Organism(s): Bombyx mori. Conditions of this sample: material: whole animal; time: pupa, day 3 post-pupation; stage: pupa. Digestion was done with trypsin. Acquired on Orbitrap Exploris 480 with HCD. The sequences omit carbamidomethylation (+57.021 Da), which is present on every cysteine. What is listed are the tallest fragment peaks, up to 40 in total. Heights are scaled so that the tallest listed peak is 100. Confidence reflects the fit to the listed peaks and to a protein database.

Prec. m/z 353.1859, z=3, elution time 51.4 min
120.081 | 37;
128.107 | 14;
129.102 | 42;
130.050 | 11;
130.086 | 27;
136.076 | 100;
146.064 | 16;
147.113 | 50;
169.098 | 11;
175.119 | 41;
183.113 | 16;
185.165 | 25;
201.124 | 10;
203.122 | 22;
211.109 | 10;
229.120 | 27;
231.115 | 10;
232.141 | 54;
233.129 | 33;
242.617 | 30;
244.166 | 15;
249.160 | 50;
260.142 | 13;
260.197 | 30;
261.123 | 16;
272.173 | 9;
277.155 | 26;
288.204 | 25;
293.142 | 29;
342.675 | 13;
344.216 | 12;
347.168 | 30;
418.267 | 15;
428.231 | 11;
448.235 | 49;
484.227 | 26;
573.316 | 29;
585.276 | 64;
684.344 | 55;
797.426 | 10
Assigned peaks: 175.12 -> y1+ | 232.14 -> y2+ | 347.17 -> y3+ | 484.23 -> y4+ | 242.62 -> y4++ | 585.28 -> y5+ | 293.14 -> y5++ | 684.34 -> y6+ | 342.68 -> y6++ | 797.43 -> y7+ | 261.12 -> b2+ | 233.13 -> a2+ | 183.11 -> internal-VT-H2O | 201.12 -> internal-VT | 249.16 -> internal-YL-CO | 277.16 -> internal-YL | 136.08 -> imm. Y
Best hit: PYLVTHDGR
Confidence in the match: 99%
Calculated monoisotopic mass: 1056.5352 Da
Explained intensity: 54%
Bond coverage: 7 of 8
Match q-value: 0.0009
Source protein: Small ribosomal subunit protein eS4 (RpS4, Q5UAP0)
Protein positions: 137-145